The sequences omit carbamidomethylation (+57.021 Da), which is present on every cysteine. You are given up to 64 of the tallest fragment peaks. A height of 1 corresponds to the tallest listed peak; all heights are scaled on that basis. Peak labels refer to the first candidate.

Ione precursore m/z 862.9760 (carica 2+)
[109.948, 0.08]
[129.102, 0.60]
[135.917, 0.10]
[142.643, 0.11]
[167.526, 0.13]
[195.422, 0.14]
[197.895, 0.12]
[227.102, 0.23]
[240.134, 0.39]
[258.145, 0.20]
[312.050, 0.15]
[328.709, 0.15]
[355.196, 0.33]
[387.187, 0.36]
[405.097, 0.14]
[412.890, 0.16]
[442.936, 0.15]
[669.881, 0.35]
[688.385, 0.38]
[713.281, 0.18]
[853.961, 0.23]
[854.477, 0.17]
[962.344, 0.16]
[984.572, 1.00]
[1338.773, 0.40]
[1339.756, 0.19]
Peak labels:
m/z 129.102: y1-18
m/z 227.102: internal EP
m/z 240.134: b2-18
m/z 258.145: b2
m/z 355.196: internal KEP
m/z 387.187: b3
m/z 669.881: y12^2
m/z 688.385: y6
m/z 853.961: prec-18^2
m/z 984.572: y9
m/z 1338.773: y12
Possible peptides:
- EKEPEKPAKPLTTEK: 90%
Calculated mass: 1723.9356 Da
Precursor error: +1.1 ppm
Bonds covered: 4 of 14
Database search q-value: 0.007
Measured neutral mass: 1723.937 Da
Stretches of unproven order: E1-K2, P4-K6, P7-K9, P10-K15

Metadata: The digesting enzyme was trypsin. MS used: Orbitrap Fusion Lumos.